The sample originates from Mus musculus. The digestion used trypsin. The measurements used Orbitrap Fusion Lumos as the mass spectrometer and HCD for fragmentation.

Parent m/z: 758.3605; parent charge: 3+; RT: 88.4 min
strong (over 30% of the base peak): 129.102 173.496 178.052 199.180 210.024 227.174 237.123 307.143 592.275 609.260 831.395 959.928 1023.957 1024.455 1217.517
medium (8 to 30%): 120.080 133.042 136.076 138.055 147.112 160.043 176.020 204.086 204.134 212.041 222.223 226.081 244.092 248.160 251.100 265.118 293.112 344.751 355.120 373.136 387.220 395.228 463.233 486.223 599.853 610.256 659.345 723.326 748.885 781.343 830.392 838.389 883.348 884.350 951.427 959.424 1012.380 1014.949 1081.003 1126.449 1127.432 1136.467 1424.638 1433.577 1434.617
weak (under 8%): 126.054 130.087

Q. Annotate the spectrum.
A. 147.11 (y1 +K) | 248.16 (y2 +T) | 395.23 (y3 +F) | 659.35 (y5 +YT) | 831.40 (y7 +GD) | 1217.52 (y10 +PC(+57.02)E) | 609.26 (y10^2) | 1433.58 (y12 +SE) | 781.34 (y13^2 +K) | 959.42 (y16^2 +NEL) | 1023.96 (y17^2 +E) | 227.17 (b2 +II) | 129.10 (y1-H2O) | 130.09 (y1-NH3) | 1014.95 (y17-H2O^2) | 199.18 (a2) | 373.14 (internal ENE) | 120.08 (immonium F) | 133.04 (immonium C(cam)) | 136.08 (immonium Y) | 959.93 (y16^2 iso1) | 1024.46 (y17^2 iso1)

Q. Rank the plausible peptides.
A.
1) IIENELKSEPC(+57.02)EGDYTFTK - 99%

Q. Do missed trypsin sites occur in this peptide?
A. 1, located after K7.